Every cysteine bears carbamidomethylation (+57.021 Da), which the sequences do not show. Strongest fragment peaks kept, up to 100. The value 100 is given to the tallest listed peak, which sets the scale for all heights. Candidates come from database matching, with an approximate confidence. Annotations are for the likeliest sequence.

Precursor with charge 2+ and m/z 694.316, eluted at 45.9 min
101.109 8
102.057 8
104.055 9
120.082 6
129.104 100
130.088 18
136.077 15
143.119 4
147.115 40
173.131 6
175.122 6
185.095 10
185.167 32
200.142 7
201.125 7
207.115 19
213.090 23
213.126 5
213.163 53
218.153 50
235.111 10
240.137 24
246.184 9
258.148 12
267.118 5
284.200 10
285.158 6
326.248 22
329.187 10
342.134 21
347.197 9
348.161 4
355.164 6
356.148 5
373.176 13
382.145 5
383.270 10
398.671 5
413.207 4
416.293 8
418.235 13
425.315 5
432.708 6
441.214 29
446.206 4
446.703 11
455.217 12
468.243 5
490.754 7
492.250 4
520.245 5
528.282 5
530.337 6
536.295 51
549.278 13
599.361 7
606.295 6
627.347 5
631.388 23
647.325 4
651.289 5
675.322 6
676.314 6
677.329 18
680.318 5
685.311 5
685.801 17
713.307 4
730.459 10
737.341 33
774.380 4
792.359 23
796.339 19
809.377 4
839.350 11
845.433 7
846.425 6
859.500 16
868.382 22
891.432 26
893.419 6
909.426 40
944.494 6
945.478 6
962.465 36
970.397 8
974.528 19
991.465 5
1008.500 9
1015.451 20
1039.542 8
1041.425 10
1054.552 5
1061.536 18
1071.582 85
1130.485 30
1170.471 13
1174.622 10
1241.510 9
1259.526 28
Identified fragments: 147.115 y1 +K, 218.153 y2 +A, 347.197 y3 +E, 418.235 y4 +A, 549.278 y5 +M, 680.318 y6 +M, 737.341 y7 +G, 868.382 y8 +M, 1015.451 y9 +F, 1130.485 y10 +D, 1259.526 y11 +E, 258.148 b2 +KE, 373.176 b3 +D, 520.245 b4 +F, 651.289 b5 +M, 839.350 b7 +GM, 970.397 b8 +M, 1041.425 b9 +A, 1170.471 b10 +E, 1241.510 b11 +A, 129.104 y1-H2O, 130.088 y1-NH3, 200.142 y2-H2O, 201.125 y2-NH3, 329.187 y3-H2O, 240.137 b2-H2O, 355.164 b3-H2O, 356.148 b3-NH3, 101.109 a1, 492.250 a4, 685.311 p-H2O²⁺, 685.801 p-NH3²⁺, 102.057 imm E, 104.055 imm M, 120.082 imm F
Rank 1: KEDFMGMMAEAK, very strong
PTMs: none
Molecular formula: C58H94N14O19S3
Intensity explained: 40%
Backbone bonds with an ion: 11 of 11
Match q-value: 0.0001
Observed mass: 1386.617 Da
Residues whose order the peaks leave open: none
Likely also present: LVIVAVDASENTR, charge 2, m/z 693.89; its peaks: 175.122 y1, 213.163 b2, 326.248 b3, 425.315 b4, 606.295 y5, 677.329 y6, 792.359 y7, 891.432 y8, 962.465 y9, 1061.536 y10, 1174.622 y11

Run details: Digest: trypsin. Setup: Q Exactive HF-X, HCD.